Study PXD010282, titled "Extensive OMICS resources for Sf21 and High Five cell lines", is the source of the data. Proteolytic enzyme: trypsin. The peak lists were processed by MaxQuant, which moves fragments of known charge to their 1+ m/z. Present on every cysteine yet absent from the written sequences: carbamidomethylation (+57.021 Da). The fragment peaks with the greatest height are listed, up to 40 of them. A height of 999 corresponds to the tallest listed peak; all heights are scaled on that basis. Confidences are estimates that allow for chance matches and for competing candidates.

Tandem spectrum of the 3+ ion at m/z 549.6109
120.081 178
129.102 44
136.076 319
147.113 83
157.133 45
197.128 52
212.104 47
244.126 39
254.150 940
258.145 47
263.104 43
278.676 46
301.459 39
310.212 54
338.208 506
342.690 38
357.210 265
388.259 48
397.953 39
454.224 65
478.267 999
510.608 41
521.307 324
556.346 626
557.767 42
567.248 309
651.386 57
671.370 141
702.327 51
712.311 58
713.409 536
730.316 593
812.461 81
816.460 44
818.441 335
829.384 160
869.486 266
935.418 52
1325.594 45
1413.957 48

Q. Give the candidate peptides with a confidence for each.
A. HATEAGYVFDPALQK, firm, 99%

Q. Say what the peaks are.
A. immonium F 120.08, y1-H2O 129.10, immonium Y 136.08, y1 147.11, y2-NH3 258.15, y5 2+ 278.68, y3 388.26, y5 556.35, b6 567.25, y6 671.37, b7-H2O 712.31, b7 730.32, y7 818.44, b8 829.38

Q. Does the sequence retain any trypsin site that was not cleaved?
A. No site was missed.

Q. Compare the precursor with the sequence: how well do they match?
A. Since the calculated m/z is 549.6106, the error works out to +0.5 ppm.

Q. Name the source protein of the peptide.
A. NADH dehydrogenase [ubiquinone] 1 beta subcomplex subunit 4 (LOC113500062, A0A7E5W7D1, Trichoplusia ni), residues 39 to 53.